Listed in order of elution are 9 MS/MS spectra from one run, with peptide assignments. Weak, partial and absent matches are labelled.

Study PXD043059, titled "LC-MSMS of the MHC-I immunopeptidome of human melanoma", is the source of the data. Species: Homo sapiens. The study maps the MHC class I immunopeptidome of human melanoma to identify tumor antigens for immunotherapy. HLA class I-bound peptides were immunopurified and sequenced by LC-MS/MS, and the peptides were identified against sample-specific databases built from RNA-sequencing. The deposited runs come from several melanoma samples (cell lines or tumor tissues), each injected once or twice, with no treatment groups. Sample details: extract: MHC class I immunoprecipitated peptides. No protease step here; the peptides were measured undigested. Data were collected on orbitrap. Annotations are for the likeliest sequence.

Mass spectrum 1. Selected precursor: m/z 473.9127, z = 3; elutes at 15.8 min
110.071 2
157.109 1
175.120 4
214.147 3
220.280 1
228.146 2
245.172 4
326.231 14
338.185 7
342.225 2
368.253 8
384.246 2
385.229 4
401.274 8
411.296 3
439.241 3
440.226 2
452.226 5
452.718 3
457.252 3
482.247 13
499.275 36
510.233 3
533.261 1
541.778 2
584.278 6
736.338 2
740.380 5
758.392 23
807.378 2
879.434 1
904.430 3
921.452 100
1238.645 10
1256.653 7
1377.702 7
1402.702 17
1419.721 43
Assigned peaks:
* 338.185 = y2 +RY
* 510.233 = y4 +GD
* 921.452 = y8
* 228.146 = b2 +RA
* 384.246 = b3 +R
* 499.275 = b4 +D
* 541.778 = b10++
* 1238.645 = b11 +R
* 736.338 = y6-NH3
* 807.378 = y7-NH3
* 904.430 = y8-NH3
* 452.226 = y8-H2O++
* 452.718 = y8-NH3++
* 482.247 = b4-NH3
* 533.261 = b10-NH3++
* 1419.721 = prec
* 440.226 = ARDP internal
* 584.278 = PASRGD internal
Sequence: RARDPASRGDRY
ID confidence: very high
Modified residues: none
Error: +2.5 ppm
Bonds covered: 6 of 11

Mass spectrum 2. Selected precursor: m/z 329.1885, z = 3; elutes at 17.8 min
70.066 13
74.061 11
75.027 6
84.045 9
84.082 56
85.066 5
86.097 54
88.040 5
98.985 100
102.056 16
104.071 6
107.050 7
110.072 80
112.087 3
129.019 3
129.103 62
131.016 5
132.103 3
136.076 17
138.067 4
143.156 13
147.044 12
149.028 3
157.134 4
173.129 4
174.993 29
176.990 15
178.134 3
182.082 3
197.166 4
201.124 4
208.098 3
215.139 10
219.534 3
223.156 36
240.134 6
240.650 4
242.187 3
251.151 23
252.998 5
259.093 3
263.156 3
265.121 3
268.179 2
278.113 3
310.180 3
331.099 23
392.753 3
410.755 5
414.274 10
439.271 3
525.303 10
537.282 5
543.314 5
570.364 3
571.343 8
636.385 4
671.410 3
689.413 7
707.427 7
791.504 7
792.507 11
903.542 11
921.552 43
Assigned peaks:
* 251.151 = b2 +HI
* 636.385 = b5 +KEK
* 707.427 = b6 +A
* 410.755 = b7++ +L
* 215.139 = y2-CH4SO
* 414.274 = y4-CH4SO
* 543.314 = y5-CH4SO
* 671.410 = y6-CH4SO
* 310.180 = b5-NH3++
* 689.413 = b6-H2O
* 223.156 = a2
* 84.045 = immonium E-H2O
* 84.082 = immonium K-NH3
* 86.097 = immonium L/I
* 102.056 = immonium E
* 110.072 = immonium H
Sequence: HIKEKALM(ox)
ID confidence: high
Modified residues: oxidation on M8
Error: +1.0 ppm
Bonds covered: 4 of 7
Protein match: Armadillo repeat-containing X-linked protein 2 (ARMCX2, Q7L311)

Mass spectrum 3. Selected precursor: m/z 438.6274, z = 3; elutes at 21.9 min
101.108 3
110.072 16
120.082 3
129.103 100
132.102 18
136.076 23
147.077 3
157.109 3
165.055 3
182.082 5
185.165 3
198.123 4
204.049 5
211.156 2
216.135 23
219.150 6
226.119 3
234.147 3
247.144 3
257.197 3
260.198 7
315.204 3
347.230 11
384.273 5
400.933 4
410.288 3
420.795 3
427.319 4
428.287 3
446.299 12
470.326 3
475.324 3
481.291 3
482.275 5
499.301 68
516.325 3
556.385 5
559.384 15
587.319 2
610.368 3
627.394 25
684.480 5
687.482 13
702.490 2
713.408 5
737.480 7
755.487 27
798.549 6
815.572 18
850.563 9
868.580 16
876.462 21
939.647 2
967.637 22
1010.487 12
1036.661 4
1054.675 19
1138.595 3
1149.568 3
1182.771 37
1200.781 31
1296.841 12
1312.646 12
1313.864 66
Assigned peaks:
* 132.102 = y1 +L
* 260.198 = y2 +K
* 347.230 = y3 +S
* 446.299 = y4 +V
* 559.384 = y5 +I
* 687.482 = y6 +K
* 815.572 = y7 +K
* 384.273 = b3 +RVK
* 499.301 = b4 +D
* 627.394 = b5 +K
* 755.487 = b6 +K
* 868.580 = b7 +I
* 967.637 = b8 +V
* 1054.675 = b9 +S
* 1182.771 = b10 +K
* 428.287 = y4-H2O
* 798.549 = y7-NH3
* 481.291 = b4-H2O
* 482.275 = b4-NH3
* 610.368 = b5-NH3
* 737.480 = b6-H2O
* 850.563 = b7-H2O
* 475.324 = b8-H2O++
* 1036.661 = b9-H2O
* 939.647 = a8
* 1313.864 = prec
* 198.123 = SK-H2O internal
* 216.135 = SK internal
* 257.197 = KK internal
* 315.204 = VSK internal
* 101.108 = immonium K
Sequence: RVKDKKIVSKL
ID confidence: very high
Modified residues: none
Error: +3.7 ppm
Bonds covered: 8 of 10
Protein match: Homeobox protein Hox-D13 (HOXD13, P35453)

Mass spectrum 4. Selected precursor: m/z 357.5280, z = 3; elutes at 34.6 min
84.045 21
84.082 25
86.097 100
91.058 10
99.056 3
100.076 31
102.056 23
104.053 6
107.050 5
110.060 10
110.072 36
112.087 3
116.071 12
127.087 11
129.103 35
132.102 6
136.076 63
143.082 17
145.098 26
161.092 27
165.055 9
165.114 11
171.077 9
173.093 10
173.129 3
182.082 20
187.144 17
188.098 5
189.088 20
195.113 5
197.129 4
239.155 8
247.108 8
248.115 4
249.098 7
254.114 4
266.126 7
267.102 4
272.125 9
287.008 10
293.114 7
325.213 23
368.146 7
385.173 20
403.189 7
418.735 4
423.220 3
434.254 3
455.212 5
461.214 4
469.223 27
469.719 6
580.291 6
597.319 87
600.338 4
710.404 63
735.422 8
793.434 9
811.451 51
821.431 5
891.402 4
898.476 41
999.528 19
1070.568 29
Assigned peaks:
* 182.082 = y1 +Y
* 469.223 = y3 +RM
* 597.319 = y4 +K
* 710.404 = y5 +I
* 811.451 = y6 +T
* 898.476 = y7 +S
* 999.528 = y8 +T
* 173.093 = b2 +AT
* 580.291 = y4-NH3
* 793.434 = y6-H2O
* 145.098 = a2
* 1070.568 = prec
* 161.092 = TS-CO internal
* 171.077 = TS-H2O internal
* 189.088 = TS internal
* 84.082 = immonium K-NH3
* 86.097 = immonium L/I
* 104.053 = immonium M
* 112.087 = immonium R-NH3
* 136.076 = immonium Y
Sequence: ATSTIKRMY
ID confidence: very high
Modified residues: none
Error: +2.9 ppm
Bonds covered: 7 of 8
Protein match: Transcription termination factor 1 (TTF1, Q15361)

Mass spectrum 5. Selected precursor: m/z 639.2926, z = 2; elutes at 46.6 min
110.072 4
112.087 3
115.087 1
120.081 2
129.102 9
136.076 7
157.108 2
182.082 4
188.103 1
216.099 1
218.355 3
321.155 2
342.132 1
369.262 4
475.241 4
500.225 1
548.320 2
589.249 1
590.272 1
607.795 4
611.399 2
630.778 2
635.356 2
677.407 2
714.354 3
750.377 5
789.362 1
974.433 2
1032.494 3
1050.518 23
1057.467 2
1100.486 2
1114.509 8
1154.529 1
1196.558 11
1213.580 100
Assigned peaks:
* 182.082 = y1 +Y
* 714.354 = y6
* 974.433 = y8 +ME
* 321.155 = y2-NH3
* 500.225 = b4-CH4SO
* 630.778 = prec-NH3++
* 112.087 = immonium R-NH3
* 120.081 = immonium F
* 136.076 = immonium Y
Sequence: RM(ox)MEAFASRY
ID confidence: moderate
Lower-ranked matches: RMM(ox)EAFASRY - very low
The doubt is over which residue is modified.
Protein match: Cytohesin-3 (CYTH3, O43739)

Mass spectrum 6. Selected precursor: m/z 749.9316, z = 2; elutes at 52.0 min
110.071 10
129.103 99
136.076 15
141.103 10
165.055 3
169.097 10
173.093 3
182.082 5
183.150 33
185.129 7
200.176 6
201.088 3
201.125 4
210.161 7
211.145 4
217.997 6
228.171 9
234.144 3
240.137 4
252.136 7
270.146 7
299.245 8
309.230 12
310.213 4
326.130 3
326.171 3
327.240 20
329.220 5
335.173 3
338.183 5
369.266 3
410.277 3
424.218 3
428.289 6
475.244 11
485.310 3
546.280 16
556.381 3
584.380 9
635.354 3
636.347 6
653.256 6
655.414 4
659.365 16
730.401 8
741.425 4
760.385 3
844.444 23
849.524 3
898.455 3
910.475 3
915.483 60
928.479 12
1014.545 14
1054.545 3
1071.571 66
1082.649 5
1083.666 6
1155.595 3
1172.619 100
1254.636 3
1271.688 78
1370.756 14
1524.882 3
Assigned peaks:
* 182.082 = y1 +Y
* 338.183 = y2 +R
* 475.244 = y3 +H
* 546.280 = y4 +A
* 659.365 = y5 +L
* 730.401 = y6 +A
* 844.444 = y7 +N
* 915.483 = y8 +A
* 1014.545 = y9 +V
* 1071.571 = y10 +G
* 1172.619 = y11 +T
* 1271.688 = y12 +V
* 636.347 = y12++
* 1370.756 = y13 +V
* 228.171 = b2 +KV
* 327.240 = b3 +V
* 428.289 = b4 +T
* 485.310 = b5 +G
* 584.380 = b6 +V
* 655.414 = b7 +A
* 898.455 = y8-NH3
* 1054.545 = y10-NH3
* 1155.595 = y11-NH3
* 210.161 = b2-H2O
* 211.145 = b2-NH3
* 309.230 = b3-H2O
* 310.213 = b3-NH3
* 410.277 = b4-H2O
* 200.176 = a2
* 299.245 = a3
* 556.381 = a6
* 185.129 = AL internal
* 201.125 = VT internal
* 110.071 = immonium H
* 136.076 = immonium Y
Sequence: KVVTGVANALAHRY
ID confidence: very high
Modified residues: none
Error: +4.7 ppm
Bonds covered: 13 of 13
Protein match: Hemoglobin fetal subunit beta (P02081)

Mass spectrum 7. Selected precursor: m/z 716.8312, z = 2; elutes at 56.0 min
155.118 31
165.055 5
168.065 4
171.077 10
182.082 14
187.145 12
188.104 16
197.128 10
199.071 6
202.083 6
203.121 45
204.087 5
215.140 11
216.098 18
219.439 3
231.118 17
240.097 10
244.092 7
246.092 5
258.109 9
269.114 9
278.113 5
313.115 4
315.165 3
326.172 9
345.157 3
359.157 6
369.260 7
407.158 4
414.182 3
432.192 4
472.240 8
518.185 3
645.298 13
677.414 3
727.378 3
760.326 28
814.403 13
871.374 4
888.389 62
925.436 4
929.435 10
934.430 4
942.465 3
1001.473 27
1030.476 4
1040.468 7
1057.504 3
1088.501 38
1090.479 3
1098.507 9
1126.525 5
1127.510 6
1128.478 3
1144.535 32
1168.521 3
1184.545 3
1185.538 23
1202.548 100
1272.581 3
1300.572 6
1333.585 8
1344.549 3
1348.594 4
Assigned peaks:
* 182.082 = y1 +Y
* 269.114 = y2 +S
* 645.298 = y5 +RYG
* 760.326 = y6 +D
* 888.389 = y7 +Q
* 1001.473 = y8 +L
* 1088.501 = y9 +S
* 1202.548 = y10 +N
* 1333.585 = y11 +M
* 231.118 = b2 +VM
* 345.157 = b3 +N
* 432.192 = b4 +S
* 1184.545 = y10-H2O
* 414.182 = b4-H2O
* 203.121 = a2
* 202.083 = NS internal
* 216.098 = QD-CO internal
* 244.092 = QD internal
* 246.092 = MN internal
* 315.165 = NSL internal
Sequence: VMNSLQDRYGSY
ID confidence: very high
Modified residues: none
Error: +1.8 ppm
Bonds covered: 9 of 11
Protein match: ADP-ribosylation factor GTPase-activating protein 2 (ARFGAP2, Q8N6H7)

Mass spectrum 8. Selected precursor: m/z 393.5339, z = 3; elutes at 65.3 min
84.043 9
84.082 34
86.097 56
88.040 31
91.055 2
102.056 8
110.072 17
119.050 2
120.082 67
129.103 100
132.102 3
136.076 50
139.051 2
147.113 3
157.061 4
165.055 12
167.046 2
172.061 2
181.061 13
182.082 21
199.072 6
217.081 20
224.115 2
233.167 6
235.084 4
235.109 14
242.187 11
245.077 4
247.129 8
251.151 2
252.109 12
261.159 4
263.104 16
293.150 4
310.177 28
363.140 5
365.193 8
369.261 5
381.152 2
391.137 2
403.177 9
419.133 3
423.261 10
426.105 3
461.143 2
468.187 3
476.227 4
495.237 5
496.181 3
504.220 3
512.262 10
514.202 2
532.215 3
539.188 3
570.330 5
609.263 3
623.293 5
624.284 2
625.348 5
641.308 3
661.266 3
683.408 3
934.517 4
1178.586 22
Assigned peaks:
* 182.082 = y1 +Y
* 310.177 = y2 +K
* 423.261 = y3 +I
* 570.330 = y4 +F
* 683.408 = y5 +L
* 934.517 = y7 +NH
* 245.077 = b2 +DE
* 496.181 = b4 +NH
* 609.263 = b5 +L
* 293.150 = y2-NH3
* 88.040 = a1
* 217.081 = a2
* 468.187 = a4
* 1178.586 = prec
* 224.115 = NH-CO internal
* 233.167 = LF-CO internal
* 242.187 = IK internal
* 251.151 = HL internal
* 252.109 = NH internal
* 261.159 = LF internal
* 363.140 = ENH-H2O internal
* 365.193 = NHL internal
* 381.152 = ENH internal
* 512.262 = NHLF internal
* 84.043 = immonium E-H2O
* 84.082 = immonium K-NH3
* 86.097 = immonium L/I
* 102.056 = immonium E
* 110.072 = immonium H
* 120.082 = immonium F
* 136.076 = immonium Y
Sequence: DENHLFIKY
ID confidence: very high
Modified residues: none
Error: +2.6 ppm
Bonds covered: 6 of 8
Protein match: DET1 homolog (DET1, Q7L5Y6)

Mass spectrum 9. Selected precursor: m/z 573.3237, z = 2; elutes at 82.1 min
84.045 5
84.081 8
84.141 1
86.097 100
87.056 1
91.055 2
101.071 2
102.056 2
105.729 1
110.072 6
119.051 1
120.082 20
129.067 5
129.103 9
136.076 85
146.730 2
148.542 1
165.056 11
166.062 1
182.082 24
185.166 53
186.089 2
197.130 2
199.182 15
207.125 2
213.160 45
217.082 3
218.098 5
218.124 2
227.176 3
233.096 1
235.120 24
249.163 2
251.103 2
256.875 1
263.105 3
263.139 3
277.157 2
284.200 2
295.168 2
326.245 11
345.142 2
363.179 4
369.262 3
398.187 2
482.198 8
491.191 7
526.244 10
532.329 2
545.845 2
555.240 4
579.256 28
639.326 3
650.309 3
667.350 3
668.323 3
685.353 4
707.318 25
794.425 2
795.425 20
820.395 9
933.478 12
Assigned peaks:
* 182.082 = y1 +Y
* 345.142 = y2 +Y
* 482.198 = y3 +H
* 579.256 = y4 +P
* 707.318 = y6 +GA
* 820.395 = y7 +I
* 933.478 = y8 +L
* 213.160 = b2 +LV
* 326.245 = b3 +L
* 185.166 = a2
* 101.071 = GA-CO internal
* 129.067 = GA internal
* 199.182 = LI-CO internal
* 207.125 = PH-CO internal
* 227.176 = LI internal
* 235.120 = PH internal
* 363.179 = GAPH internal
* 86.097 = immonium L/I
* 110.072 = immonium H
* 136.076 = immonium Y
Sequence: LVLIGAPHYY
ID confidence: very high
Modified residues: none
Error: +4.2 ppm
Bonds covered: 7 of 9